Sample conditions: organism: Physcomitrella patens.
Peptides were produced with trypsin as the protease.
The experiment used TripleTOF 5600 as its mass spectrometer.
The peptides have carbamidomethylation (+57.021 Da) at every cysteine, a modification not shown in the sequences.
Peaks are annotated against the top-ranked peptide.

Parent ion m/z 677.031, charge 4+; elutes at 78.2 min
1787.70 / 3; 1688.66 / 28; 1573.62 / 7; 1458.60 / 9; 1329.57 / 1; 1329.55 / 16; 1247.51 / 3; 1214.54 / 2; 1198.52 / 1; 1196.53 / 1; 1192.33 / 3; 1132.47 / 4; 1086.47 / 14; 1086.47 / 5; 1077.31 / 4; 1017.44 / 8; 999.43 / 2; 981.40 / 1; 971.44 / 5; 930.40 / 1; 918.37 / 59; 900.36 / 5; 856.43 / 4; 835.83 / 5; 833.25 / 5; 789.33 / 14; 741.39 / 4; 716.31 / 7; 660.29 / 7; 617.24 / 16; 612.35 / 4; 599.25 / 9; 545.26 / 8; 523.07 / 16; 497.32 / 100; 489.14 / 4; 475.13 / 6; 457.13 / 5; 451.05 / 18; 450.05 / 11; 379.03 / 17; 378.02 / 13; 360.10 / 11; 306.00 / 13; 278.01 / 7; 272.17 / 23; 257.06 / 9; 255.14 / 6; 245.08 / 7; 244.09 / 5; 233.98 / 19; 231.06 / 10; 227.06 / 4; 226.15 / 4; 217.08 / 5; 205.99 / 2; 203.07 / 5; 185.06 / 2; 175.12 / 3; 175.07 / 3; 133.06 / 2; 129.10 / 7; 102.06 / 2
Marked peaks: 102.06 is Imm-E | 175.07 is a2 | 175.12 is y1 | 185.06 is b2-18 | 203.07 is b2 | 217.08 is DE-28 internal | 244.09 is DQ internal | 245.08 is DE internal | 255.14 is y2-17 | 272.17 is y2 | 360.10 is DDE internal | 475.13 is DDED internal | 489.14 is DDEE internal | 497.32 is y4 | 545.26 is b5 | 599.25 is y10-17(2+) | 612.35 is y5 | 660.29 is b6 | 741.39 is y6 | 789.33 is b7 | 835.83 is y14-18(2+) | 856.43 is y7 | 900.36 is b8-18 | 918.37 is b8 | 971.44 is y8 | 999.43 is b9-18 | 1017.44 is b9 | 1086.47 is y9 | 1132.47 is b10 | 1196.53 is y10-18 | 1214.54 is y10 | 1247.51 is b11 | 1329.55 is y11 | 1458.60 is y12 | 1573.62 is y13 | 1688.66 is y14 | 1787.70 is y15
Top candidate: DSVKDDEEVDDEDQDDDEDPKPR [highly likely, 90%]
Modified residues: none
Theoretical neutral mass: 2704.0744 Da
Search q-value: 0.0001
Neutral mass: 2704.095 Da